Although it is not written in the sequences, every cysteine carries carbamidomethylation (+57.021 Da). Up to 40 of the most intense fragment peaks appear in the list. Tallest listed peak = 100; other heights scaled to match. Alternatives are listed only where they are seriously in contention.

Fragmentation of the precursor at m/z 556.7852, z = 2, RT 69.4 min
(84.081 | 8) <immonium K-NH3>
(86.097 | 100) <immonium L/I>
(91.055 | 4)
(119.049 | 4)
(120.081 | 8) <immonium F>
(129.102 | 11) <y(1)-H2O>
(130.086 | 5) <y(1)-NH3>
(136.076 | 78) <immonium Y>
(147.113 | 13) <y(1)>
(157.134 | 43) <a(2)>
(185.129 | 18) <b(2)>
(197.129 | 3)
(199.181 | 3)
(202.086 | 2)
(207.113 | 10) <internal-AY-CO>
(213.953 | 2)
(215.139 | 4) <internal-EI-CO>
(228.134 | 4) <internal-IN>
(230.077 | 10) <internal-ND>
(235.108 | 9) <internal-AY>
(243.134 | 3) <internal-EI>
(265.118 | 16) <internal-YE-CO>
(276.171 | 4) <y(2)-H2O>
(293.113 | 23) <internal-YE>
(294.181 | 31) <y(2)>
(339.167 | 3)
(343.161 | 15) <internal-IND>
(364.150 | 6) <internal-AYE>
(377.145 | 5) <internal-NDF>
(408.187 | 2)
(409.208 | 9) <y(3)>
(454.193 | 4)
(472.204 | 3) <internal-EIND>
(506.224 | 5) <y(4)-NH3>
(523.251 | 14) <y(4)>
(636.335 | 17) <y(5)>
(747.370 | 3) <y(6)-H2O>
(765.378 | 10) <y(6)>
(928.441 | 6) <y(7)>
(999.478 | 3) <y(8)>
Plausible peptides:
1) LAYEINDFK: 0.99
Precursor mass error: +0.8 ppm
Explained intensity: 95%
Bonds covered: 8 of 8
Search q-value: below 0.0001
Species: Staphylococcus aureus
Precursor neutral mass: 1111.556 Da
Residues the ladder does not order: none

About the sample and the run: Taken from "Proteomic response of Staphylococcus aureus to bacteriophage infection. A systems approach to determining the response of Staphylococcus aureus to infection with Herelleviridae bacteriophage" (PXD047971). Sample source (organism): Staphylococcus aureus. Experimental condition: strain: SA191REV (sequence type 239); material: cells; medium: LB. Digested with trypsin. Acquired on Q Exactive HF.